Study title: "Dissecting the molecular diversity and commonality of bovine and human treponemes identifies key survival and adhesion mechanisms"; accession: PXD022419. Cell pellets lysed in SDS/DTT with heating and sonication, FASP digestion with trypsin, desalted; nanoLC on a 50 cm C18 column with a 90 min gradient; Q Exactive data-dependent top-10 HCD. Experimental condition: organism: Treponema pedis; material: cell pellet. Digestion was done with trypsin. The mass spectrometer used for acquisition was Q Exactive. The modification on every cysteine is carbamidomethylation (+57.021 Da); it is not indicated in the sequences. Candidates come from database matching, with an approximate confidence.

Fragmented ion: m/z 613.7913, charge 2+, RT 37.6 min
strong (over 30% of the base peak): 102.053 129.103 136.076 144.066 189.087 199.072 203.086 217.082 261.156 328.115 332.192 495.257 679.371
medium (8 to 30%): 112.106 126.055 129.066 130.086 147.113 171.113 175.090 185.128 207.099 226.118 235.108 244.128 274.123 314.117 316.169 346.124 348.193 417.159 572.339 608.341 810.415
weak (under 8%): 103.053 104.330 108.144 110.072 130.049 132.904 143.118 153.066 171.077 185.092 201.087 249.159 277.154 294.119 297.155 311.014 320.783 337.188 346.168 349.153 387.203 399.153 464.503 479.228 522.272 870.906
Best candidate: DTEAMALYANK 99%
Mods: none; Formula: C52H83N13O19S; Calculated mass: 1225.5649 Da; Mass error: +2.6 ppm; Explained intensity: 71%; Cleavages seen: 9 of 10; Neutral mass: 1225.568 Da; Residues the ladder does not order: D1-T2
Assignments: 199.072 -> b(2)-H2O, 189.087 -> a(2), 328.115 -> b(3)-H2O, 129.103 -> y(1)-H2O, 332.192 -> y(3), 261.156 -> y(2), 136.076 -> imm. Y, 495.257 -> y(4), 217.082 -> b(2), 203.086 -> int. AM, 679.371 -> y(6), 147.113 -> y(1), 346.124 -> b(3), 417.159 -> b(4), 235.108 -> int. YA, 810.415 -> y(7), 608.341 -> y(5), 316.169 -> int. MAL, 348.193 -> int. ALY, 175.090 -> int. AM-CO, 244.128 -> y(2)-NH3, 130.086 -> y(1)-NH3, 274.123 -> int. AMA, 185.128 -> int. AL, 201.087 -> int. EA, 249.159 -> int. LY-CO, 387.203 -> int. AMAL, 399.153 -> b(4)-H2O, 277.154 -> int. LY, 349.153 -> int. YAN